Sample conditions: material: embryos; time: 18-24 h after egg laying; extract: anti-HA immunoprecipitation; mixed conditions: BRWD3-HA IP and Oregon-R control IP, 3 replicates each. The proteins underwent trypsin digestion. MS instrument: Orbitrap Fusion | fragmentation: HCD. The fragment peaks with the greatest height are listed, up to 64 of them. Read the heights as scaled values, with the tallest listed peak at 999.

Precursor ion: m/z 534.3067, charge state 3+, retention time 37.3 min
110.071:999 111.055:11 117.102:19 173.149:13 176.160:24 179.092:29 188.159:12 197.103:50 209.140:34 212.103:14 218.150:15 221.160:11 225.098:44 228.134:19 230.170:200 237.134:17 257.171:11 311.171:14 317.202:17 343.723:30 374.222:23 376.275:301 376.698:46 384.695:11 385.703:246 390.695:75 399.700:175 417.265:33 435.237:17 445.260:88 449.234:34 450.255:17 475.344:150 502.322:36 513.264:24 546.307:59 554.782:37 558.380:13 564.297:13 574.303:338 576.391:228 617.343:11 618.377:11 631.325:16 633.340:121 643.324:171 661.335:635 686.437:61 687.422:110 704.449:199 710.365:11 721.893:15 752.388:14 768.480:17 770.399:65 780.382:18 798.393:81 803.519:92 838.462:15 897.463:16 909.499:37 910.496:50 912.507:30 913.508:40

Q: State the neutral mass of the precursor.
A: The expression (m/z − 1.00728) × 3 evaluates to 1599.898 Da.

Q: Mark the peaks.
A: 376.275 -> y1 | 475.344 -> y2 | 576.391 -> y3 | 704.449 -> y4 | 803.519 -> y5 | 317.202 -> b1 | 374.222 -> b2 | 445.260 -> b3 | 574.303 -> b4 | 661.335 -> b5 | 798.393 -> b6 | 399.700 -> b6++ | 897.463 -> b7 | 449.234 -> b7++ | 513.264 -> b8++ | 558.380 -> y3-H2O | 686.437 -> y4-H2O | 687.422 -> y4-NH3 | 343.723 -> y4-H2O++ | 643.324 -> b5-H2O | 780.382 -> b6-H2O | 390.695 -> b6-H2O++ | 554.782 -> b9-H2O++ | 417.265 -> a3 | 546.307 -> a4 | 633.340 -> a5 | 770.399 -> a6 | 197.103 -> internal SH-CO | 209.140 -> internal HV-CO | 225.098 -> internal SH | 228.134 -> internal VQ | 237.134 -> internal HV | 110.071 -> immonium H | 230.170 -> intact tag

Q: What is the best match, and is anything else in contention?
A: [TMT6plex]-SGAESHVQTVK[TMT6plex]
Probability correct: 0.99
Lower-ranked matches: none close

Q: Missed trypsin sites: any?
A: No.

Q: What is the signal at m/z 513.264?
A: That's b8++ at m/z 513.264, in other words the first 8 residues (SGAESHVQ), charge 2+.